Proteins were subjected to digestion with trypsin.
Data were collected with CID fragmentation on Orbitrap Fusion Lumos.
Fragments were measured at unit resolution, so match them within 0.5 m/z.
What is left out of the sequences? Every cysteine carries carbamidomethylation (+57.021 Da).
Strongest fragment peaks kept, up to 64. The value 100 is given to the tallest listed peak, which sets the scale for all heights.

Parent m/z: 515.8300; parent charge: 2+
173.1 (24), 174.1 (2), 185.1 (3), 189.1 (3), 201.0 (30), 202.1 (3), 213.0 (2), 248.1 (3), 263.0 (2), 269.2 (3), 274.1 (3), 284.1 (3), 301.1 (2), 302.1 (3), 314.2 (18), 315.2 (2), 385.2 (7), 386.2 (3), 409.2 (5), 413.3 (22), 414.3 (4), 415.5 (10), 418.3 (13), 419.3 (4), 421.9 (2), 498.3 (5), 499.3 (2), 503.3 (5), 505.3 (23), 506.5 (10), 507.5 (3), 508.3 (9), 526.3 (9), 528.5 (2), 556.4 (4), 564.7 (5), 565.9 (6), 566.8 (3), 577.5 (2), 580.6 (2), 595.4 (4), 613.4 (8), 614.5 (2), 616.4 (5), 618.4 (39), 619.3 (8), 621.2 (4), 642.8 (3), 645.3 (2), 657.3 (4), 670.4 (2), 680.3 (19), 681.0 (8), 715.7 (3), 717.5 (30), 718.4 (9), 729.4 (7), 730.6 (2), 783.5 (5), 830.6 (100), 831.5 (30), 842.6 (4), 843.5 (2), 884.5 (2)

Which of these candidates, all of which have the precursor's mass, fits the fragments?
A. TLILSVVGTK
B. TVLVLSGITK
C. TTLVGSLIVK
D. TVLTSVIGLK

TVLVLSGITK (B). Series b and y, matched ions: 6 for A, 15 for B, 5 for C and 7 for D.

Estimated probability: 99%
Annotation:
830.6 y8
618.4 y6
201.0 b2
831.5 y8 iso1
717.5 y7
173.1 a2
505.3 y5
413.3 b4
314.2 b3
418.3 y4
526.3 b5
718.4 y7 iso1
508.3 b5-18
619.3 y6 iso1
613.4 b6
385.2 a4
783.5 b8
414.3 b4 iso1
595.4 b6-18
419.3 y4 iso1
248.1 y2
614.5 b6 iso1
670.4 b7
884.5 b9